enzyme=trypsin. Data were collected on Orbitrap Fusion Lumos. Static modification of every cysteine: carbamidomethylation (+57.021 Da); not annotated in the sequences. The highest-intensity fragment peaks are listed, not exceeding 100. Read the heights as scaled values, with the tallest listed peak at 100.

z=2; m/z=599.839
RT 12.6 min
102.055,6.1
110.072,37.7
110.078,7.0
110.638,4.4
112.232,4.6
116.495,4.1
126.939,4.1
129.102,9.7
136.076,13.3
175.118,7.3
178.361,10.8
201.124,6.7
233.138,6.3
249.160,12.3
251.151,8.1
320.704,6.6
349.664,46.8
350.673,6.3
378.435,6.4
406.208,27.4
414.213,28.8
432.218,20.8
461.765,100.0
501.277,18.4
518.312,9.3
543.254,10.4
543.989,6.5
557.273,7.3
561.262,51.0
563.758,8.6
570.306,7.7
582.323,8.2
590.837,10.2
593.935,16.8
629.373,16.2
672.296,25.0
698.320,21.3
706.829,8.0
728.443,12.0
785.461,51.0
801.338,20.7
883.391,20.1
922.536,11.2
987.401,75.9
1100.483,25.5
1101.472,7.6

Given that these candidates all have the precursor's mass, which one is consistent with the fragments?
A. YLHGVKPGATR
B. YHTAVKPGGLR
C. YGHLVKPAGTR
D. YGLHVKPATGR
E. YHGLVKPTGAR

A
Ion types: b and y; matched: 10 for A, 2 for B, 6 for C, 6 for D and 6 for E.

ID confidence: high, 99%
Peak identities: 461.765 y9 2+, 785.461 y8, 110.072 immonium H, 414.213 b3, 501.277 y5, 629.373 y6, 136.076 immonium Y, 249.160 a2, 728.443 y7, 922.536 y9, 590.837 prec-H2O 2+, 518.312 y10 2+, 251.151 int LH, 570.306 b5, 175.118 y1